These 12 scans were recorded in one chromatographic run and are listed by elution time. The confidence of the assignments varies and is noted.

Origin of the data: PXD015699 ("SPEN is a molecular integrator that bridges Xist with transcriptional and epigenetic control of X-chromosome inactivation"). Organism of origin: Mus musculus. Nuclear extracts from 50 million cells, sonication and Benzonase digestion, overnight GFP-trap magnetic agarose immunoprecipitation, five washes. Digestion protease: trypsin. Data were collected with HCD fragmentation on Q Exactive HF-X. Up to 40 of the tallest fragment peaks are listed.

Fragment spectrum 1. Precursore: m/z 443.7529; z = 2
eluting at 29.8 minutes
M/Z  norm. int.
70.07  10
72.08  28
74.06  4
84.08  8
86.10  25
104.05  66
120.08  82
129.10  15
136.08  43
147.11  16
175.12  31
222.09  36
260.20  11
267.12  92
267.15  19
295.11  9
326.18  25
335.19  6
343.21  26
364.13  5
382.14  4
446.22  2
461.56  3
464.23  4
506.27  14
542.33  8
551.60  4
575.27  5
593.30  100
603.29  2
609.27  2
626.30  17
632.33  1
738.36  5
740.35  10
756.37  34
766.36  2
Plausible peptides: unassigned

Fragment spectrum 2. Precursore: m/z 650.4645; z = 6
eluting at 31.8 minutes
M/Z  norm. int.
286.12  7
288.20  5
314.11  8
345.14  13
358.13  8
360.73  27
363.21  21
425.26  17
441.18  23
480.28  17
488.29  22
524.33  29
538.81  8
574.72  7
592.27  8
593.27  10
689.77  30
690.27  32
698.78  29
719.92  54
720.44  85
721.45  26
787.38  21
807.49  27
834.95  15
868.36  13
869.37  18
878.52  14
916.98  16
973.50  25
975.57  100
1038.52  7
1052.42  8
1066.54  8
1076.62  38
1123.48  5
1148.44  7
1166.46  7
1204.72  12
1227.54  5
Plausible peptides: unidentified

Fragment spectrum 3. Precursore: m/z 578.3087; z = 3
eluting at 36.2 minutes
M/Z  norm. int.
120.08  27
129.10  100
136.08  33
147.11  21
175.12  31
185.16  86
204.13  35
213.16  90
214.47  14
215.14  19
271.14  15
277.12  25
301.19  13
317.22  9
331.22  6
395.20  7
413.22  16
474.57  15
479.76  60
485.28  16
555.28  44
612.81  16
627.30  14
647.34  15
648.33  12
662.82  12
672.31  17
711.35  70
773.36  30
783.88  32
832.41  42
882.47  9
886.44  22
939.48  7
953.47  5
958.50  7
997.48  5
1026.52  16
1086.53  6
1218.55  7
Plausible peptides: none found

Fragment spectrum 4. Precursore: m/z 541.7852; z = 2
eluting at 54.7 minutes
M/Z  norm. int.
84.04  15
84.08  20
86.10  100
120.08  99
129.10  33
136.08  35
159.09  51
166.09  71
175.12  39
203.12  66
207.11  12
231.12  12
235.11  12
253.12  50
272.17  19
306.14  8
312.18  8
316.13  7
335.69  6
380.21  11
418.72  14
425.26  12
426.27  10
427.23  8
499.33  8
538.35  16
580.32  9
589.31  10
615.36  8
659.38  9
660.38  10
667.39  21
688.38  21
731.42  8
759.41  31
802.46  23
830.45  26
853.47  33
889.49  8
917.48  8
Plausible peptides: no peptide assigned

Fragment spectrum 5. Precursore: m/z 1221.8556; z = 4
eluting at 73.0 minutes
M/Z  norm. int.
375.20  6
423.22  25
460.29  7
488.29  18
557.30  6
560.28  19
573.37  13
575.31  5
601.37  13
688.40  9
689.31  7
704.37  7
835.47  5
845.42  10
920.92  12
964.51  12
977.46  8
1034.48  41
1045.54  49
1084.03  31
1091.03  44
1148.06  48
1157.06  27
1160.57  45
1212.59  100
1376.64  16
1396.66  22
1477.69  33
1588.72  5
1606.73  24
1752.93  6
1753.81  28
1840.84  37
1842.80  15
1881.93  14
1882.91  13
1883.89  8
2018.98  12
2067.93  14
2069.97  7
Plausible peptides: no reliable match

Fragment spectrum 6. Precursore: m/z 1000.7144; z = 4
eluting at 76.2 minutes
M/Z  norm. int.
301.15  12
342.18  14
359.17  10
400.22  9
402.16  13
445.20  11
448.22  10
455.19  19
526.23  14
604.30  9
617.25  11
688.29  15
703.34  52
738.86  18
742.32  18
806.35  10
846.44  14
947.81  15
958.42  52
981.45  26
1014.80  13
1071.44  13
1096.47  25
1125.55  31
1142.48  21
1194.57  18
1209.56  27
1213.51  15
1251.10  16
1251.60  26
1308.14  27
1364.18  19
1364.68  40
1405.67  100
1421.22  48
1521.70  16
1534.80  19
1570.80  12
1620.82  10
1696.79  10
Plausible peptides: none found

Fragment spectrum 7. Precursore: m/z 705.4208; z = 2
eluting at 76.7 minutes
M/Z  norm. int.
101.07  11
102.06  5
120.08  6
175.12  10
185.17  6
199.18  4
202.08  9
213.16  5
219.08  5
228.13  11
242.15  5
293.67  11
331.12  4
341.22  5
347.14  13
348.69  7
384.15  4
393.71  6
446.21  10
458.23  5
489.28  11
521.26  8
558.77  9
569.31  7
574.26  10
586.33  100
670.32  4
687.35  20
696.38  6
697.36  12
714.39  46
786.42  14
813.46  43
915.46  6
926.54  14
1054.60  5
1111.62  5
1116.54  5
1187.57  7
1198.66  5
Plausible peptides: no confident match

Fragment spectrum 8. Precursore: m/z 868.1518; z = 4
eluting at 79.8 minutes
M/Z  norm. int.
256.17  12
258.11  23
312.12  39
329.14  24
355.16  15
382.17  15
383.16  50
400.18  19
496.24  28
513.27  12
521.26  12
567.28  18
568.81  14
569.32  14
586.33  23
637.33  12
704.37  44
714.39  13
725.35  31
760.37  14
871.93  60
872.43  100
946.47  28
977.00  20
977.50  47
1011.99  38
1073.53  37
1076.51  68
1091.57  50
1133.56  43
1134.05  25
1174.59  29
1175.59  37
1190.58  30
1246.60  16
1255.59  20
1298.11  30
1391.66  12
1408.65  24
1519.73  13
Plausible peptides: unknown

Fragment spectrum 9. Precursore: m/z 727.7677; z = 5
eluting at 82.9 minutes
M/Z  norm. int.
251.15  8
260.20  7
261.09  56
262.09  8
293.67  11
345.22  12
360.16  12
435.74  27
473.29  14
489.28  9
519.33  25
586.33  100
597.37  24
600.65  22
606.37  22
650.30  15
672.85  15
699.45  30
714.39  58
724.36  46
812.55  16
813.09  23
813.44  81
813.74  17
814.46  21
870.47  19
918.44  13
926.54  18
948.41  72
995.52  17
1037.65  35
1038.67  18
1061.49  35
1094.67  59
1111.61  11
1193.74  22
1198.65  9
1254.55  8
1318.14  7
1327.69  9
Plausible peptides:
1. MLRTESDDLHTFLFEIRETTESLHGDISTLK [60%]
2. something else [40%]
Explained peaks:
948.41: b8
724.36: precursor-NH3(5+)
1061.49: b9
435.74: y8(2+)
813.09: y21(3+)
600.65: y16(3+)
870.47: y8
650.30: b11(2+)
918.44: b15(2+)
260.20: y2
Likely also present: MEVGPQLLLQAVR (2+, m/z 727.41): b2 261.09, y3 345.22, b3 360.16, y4 473.29, y6 699.45, y9 1037.65, y10 1094.67, y11 1193.74

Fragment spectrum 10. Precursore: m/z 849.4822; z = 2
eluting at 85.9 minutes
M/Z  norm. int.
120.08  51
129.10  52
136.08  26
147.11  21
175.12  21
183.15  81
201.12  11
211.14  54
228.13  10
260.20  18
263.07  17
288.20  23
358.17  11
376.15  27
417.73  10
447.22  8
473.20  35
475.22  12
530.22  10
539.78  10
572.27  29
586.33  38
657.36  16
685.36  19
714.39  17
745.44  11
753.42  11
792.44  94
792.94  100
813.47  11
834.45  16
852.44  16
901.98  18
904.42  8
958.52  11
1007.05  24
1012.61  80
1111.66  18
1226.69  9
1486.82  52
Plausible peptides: none found

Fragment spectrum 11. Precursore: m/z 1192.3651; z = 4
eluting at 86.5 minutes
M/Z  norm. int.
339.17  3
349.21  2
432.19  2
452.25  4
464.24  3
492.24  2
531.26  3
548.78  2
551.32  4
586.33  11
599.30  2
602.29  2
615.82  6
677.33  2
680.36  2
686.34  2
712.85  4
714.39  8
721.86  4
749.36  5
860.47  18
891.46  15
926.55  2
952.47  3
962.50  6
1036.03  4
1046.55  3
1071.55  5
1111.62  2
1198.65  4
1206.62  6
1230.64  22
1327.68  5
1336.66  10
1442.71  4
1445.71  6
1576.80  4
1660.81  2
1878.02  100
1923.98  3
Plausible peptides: unidentified

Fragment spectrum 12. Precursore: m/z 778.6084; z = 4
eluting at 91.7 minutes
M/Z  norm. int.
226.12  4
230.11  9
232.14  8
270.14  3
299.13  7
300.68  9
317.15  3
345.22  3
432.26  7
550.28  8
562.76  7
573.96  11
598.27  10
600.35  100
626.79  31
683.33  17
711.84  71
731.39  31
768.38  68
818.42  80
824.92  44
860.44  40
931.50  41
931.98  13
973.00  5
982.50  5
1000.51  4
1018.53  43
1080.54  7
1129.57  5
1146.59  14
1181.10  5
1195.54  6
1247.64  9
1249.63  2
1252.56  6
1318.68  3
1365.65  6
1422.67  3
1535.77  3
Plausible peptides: unknown